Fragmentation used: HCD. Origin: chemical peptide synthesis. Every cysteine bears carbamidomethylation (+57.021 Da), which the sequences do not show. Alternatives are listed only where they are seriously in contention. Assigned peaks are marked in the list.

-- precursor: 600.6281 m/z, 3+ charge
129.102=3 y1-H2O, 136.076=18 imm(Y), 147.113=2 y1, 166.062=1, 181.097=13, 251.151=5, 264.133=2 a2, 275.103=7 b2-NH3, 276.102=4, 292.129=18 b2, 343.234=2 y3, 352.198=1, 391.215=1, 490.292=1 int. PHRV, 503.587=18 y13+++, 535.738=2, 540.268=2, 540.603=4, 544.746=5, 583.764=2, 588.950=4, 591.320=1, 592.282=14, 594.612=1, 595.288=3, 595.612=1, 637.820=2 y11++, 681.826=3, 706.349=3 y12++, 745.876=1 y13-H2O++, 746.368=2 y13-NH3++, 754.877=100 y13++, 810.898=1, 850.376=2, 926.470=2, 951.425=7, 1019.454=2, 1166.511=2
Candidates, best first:
1. YQPHRVPSTCCAPVK | 90%
PTMs: only the fixed ones; Elemental formula: C77H122N24O22S2; Monoisotopic mass: 1798.8607 Da; Cleavages seen: 5 of 14; Order not fixed by the main ion series: Y1-Q2, R5-A12, P13-V14